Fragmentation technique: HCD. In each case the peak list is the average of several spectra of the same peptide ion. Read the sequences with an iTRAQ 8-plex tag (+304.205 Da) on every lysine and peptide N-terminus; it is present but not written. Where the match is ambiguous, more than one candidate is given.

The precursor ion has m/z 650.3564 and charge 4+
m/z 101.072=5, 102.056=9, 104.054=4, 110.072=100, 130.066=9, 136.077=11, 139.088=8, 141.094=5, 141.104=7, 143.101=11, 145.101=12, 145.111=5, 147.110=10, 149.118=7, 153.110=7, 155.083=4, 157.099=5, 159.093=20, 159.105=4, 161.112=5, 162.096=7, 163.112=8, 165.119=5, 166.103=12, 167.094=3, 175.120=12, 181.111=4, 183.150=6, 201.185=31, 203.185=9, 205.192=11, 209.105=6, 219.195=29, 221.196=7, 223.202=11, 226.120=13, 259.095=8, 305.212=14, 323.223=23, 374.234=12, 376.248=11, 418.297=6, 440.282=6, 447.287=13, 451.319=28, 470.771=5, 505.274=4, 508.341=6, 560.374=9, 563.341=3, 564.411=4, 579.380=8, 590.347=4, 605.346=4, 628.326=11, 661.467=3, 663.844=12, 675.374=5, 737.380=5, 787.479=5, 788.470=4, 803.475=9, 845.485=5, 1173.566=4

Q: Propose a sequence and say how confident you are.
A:
  AAIWGHAEDAFPQLHAAGK (99%)

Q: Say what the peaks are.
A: y1 = 451.319, y2 = 508.341, y3 = 579.380, y5 = 787.479, y8++ = 563.341, b1 = 376.248, b2 = 447.287, b3 = 560.374, b5 = 803.475, b6++ = 470.771, b9++ = 628.326, b10++ = 663.844, b11++ = 737.380, Q immonium = 101.072, E immonium = 102.056, H immonium = 110.072, W immonium = 159.093, tag ion = 305.212, y5 iso1 = 788.470

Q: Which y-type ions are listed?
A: y1, y2, y3, y5 and y8.

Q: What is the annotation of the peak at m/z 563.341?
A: The ion y8++ accounts for m/z 563.341: the last 8 residues (PQLHAAGK), charge 2+.